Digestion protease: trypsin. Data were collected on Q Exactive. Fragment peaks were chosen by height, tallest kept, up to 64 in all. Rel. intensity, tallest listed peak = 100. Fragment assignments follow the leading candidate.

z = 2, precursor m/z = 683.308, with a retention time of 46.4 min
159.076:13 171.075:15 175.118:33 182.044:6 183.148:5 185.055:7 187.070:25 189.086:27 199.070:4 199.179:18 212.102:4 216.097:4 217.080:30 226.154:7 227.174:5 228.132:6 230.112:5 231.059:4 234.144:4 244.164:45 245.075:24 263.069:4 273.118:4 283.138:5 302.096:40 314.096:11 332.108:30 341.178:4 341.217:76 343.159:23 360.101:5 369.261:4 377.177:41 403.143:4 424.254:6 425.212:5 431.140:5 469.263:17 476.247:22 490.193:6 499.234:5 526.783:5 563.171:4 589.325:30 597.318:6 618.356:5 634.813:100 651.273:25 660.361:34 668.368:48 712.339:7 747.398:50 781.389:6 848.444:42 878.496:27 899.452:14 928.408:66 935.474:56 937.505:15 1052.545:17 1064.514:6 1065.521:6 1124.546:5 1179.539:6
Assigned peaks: 175.12 y1 +R, 377.18 y3 +SD, 476.25 y4 +V, 589.33 y5 +L, 660.36 y6 +A, 747.40 y7 +S, 848.44 y8 +T, 935.47 y9 +S, 1064.51 y10 +E, 1179.54 y11 +D, 187.07 b2 +AD, 302.10 b3 +D, 431.14 b4 +E, 273.12 y2-17, 159.08 a2, 403.14 a4, 314.10 internal DES-18, 332.11 internal DES, 360.10 internal DDE, 1065.52 y10+i
Candidates, best first:
- ADDESTSALVSDR (99%)
Calculated mass: 1364.6056 Da
Share of listed intensity explained: 39%
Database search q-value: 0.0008
Stretches of unproven order: A1-D2, S11-D12